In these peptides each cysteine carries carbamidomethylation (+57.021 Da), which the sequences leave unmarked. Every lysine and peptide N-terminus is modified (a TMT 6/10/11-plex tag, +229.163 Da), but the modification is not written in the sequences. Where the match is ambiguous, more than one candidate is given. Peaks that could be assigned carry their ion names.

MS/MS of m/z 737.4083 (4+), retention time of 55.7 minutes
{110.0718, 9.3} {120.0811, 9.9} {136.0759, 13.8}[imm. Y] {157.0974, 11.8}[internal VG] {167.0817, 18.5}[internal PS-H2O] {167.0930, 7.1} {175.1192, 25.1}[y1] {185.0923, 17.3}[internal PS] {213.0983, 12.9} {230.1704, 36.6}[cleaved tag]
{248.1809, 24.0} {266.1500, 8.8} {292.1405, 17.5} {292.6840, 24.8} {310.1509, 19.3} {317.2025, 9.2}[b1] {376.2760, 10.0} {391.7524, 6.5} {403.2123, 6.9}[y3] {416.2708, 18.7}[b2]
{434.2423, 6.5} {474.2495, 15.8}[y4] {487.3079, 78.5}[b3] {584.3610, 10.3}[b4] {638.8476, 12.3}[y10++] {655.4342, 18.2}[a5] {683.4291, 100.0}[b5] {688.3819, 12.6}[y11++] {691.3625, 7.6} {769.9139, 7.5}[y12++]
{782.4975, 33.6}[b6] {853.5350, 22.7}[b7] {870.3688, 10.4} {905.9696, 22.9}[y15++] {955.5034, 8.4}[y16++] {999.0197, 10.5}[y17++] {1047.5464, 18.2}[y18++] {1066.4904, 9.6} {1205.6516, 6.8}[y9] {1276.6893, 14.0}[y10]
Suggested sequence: SVAPVVAPSVGTNYVASTKGEAPMR
Est. probability: 99%
Molecular formula: C124[13C]8H218N32[15N]2O39S; Matched intensity: 75%; Bonds covered: 17 of 24; Protein: Phycobilisome rod linker polypeptide (Synpcc7942_1050, Q31PD9); Location: 198-222; Taxon: Synechococcus elongatus; Observed mass: 2945.604 Da

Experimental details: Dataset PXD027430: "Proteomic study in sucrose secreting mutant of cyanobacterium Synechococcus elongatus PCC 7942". Sample from Synechococcus elongatus PCC 7942 = FACHB-805. Sample details: strain: PCC 7942. For digestion, trypsin was used. These spectra were measured on Q Exactive HF.